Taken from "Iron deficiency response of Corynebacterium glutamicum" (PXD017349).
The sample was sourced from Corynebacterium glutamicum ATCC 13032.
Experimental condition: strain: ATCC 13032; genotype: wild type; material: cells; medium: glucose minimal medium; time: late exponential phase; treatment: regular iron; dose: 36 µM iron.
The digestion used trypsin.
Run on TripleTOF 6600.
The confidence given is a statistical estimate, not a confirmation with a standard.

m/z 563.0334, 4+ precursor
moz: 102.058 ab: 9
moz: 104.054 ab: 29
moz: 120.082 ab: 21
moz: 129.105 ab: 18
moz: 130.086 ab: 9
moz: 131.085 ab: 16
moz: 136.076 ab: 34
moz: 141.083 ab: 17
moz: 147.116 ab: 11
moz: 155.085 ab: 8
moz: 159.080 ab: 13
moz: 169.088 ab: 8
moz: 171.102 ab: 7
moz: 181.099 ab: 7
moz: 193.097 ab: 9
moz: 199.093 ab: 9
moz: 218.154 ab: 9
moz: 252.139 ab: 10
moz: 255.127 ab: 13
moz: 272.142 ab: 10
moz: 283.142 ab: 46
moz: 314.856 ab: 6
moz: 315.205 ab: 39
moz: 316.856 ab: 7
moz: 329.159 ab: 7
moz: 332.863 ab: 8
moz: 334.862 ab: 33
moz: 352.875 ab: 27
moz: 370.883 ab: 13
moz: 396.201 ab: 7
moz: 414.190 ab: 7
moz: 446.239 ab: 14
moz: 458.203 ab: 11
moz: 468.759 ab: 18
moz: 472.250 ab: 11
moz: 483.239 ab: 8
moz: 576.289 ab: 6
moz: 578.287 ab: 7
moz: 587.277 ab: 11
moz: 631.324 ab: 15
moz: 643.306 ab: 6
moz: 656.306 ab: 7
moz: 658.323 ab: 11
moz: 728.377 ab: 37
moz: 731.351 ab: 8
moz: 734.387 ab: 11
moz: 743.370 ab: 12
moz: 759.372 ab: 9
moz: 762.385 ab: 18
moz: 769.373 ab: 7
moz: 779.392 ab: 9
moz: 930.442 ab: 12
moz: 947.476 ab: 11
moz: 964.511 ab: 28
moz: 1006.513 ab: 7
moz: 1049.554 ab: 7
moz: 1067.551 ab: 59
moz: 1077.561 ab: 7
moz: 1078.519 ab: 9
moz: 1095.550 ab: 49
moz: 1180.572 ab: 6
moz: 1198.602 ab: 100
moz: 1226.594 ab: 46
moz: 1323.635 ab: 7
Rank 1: QGGGRRPSPAMMPPTPGQMPAK
Estimated probability: 90%
Mods: none
Calculated mass: 2248.1027 Da
Error: +0.8 ppm
Backbone bonds with an ion: 9 of 21
Protein match: Translation initiation factor IF-2 (infB, Q8NP40)
Taxon: Corynebacterium glutamicum
Peak labels:
moz: 102.058 ab: 9 ann: ?
moz: 104.054 ab: 29 ann: immonium M
moz: 120.082 ab: 21 ann: ?
moz: 129.105 ab: 18 ann: ?
moz: 130.086 ab: 9 ann: y1-NH3
moz: 131.085 ab: 16 ann: ?
moz: 136.076 ab: 34 ann: ?
moz: 141.083 ab: 17 ann: ?
moz: 147.116 ab: 11 ann: ?
moz: 155.085 ab: 8 ann: ?
moz: 159.080 ab: 13 ann: ?
moz: 169.088 ab: 8 ann: ?
moz: 171.102 ab: 7 ann: ?
moz: 181.099 ab: 7 ann: ?
moz: 193.097 ab: 9 ann: ?
moz: 199.093 ab: 9 ann: ?
moz: 218.154 ab: 9 ann: y2
moz: 252.139 ab: 10 ann: ?
moz: 255.127 ab: 13 ann: ?
moz: 272.142 ab: 10 ann: ?
moz: 283.142 ab: 46 ann: PGQ internal
moz: 314.856 ab: 6 ann: ?
moz: 315.205 ab: 39 ann: y3
moz: 316.856 ab: 7 ann: ?
moz: 329.159 ab: 7 ann: ?
moz: 332.863 ab: 8 ann: ?
moz: 334.862 ab: 33 ann: ?
moz: 352.875 ab: 27 ann: ?
moz: 370.883 ab: 13 ann: ?
moz: 396.201 ab: 7 ann: ?
moz: 414.190 ab: 7 ann: ?
moz: 446.239 ab: 14 ann: y4
moz: 458.203 ab: 11 ann: ?
moz: 468.759 ab: 18 ann: ?
moz: 472.250 ab: 11 ann: ?
moz: 483.239 ab: 8 ann: ?
moz: 576.289 ab: 6 ann: ?
moz: 578.287 ab: 7 ann: ?
moz: 587.277 ab: 11 ann: ?
moz: 631.324 ab: 15 ann: y6
moz: 643.306 ab: 6 ann: y12^2
moz: 656.306 ab: 7 ann: ?
moz: 658.323 ab: 11 ann: ?
moz: 728.377 ab: 37 ann: y7
moz: 731.351 ab: 8 ann: ?
moz: 734.387 ab: 11 ann: ?
moz: 743.370 ab: 12 ann: ?
moz: 759.372 ab: 9 ann: ?
moz: 762.385 ab: 18 ann: ?
moz: 769.373 ab: 7 ann: ?
moz: 779.392 ab: 9 ann: b8-NH3
moz: 930.442 ab: 12 ann: ?
moz: 947.476 ab: 11 ann: b10-NH3
moz: 964.511 ab: 28 ann: b10
moz: 1006.513 ab: 7 ann: y10-NH3
moz: 1049.554 ab: 7 ann: ?
moz: 1067.551 ab: 59 ann: a11
moz: 1077.561 ab: 7 ann: ?
moz: 1078.519 ab: 9 ann: b11-NH3
moz: 1095.550 ab: 49 ann: b11
moz: 1180.572 ab: 6 ann: ?
moz: 1198.602 ab: 100 ann: a12
moz: 1226.594 ab: 46 ann: b12
moz: 1323.635 ab: 7 ann: b13